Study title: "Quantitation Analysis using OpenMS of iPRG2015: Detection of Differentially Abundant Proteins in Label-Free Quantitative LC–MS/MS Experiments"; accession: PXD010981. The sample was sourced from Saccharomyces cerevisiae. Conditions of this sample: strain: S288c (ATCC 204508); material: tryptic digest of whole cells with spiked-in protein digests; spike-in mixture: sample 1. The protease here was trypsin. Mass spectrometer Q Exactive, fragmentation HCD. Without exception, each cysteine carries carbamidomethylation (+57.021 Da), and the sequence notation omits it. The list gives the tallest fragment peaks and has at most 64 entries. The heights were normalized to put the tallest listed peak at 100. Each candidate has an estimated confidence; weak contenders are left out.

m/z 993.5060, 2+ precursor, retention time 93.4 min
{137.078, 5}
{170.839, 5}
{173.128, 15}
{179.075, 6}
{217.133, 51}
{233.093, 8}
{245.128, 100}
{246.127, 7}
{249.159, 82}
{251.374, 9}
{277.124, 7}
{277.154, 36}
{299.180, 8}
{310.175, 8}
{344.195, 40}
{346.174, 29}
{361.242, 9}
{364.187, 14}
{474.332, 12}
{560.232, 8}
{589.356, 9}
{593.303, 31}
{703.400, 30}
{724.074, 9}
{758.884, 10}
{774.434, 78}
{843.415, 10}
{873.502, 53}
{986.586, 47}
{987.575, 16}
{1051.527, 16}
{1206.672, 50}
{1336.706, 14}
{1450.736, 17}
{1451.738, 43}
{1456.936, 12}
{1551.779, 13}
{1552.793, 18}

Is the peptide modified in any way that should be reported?
No.

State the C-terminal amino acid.
That is lysine (K).

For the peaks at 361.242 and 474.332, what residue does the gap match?
The two peaks differ by 113.090; this matches leucine or isoleucine (L/I), residue mass 113.084.

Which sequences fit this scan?
* LYSATDEGYLVANDLLTK (99%)

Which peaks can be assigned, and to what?
249.16 (a2), 277.15 (b2), 346.17 (b3-H2O), 361.24 (y3), 364.19 (b3), 474.33 (y4), 589.36 (y5), 703.40 (y6), 774.43 (y7), 873.50 (y8), 986.59 (y9), 1206.67 (y11), 1450.74 (y13), 1551.78 (y14), 1552.79 (y14 13C)

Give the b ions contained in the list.
b2 and b3.

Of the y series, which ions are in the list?
y3, y4, y5, y6, y7, y8, y9, y11, y13 and y14.

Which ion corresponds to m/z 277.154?
The peak at m/z 277.154 is assigned to b2, which represents the first 2 residues (LY), charge 1+.